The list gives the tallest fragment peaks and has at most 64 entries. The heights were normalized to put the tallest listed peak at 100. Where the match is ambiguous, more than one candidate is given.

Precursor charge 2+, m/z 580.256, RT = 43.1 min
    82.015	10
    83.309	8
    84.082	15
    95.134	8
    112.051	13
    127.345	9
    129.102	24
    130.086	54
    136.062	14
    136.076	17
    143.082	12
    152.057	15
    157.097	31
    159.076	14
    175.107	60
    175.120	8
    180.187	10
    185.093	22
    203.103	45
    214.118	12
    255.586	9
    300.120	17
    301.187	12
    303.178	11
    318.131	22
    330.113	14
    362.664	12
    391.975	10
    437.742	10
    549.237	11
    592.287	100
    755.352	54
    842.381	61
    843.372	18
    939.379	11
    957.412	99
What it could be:
* TTDSYGTMQR	0.99
Modified residues: none | Chemical formula: C46H74N14O19S | Monoisotopic mass: 1158.4975 Da | Intensity explained: 61% | Order not fixed by the main ion series: G6-M8
Fragment ions:
  136.076 immonium Y
  159.076 internal-GT
  175.107 a2
  175.120 y1
  185.093 b2-H2O
  203.103 b2
  300.120 b3-H2O
  303.178 y2
  318.131 b3
  592.287 y5
  755.352 y6
  842.381 y7
  957.412 y8

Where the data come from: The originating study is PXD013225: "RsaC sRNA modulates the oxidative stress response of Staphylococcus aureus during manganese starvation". Sample organism: Staphylococcus aureus. The study examines how the atypical small RNA RsaC of Staphylococcus aureus controls the oxidative stress response, manganese import and nutritional immunity. Label-free proteomics compared cytoplasmic proteins of tested strains grown for 6 h in BHI or in manganese-depleted (chelex-treated) BHI with or without added MnCl2. Sample details: material: cytoplasmic proteins; method: label-free nanoLC-MS/MS. For digestion, trypsin was used.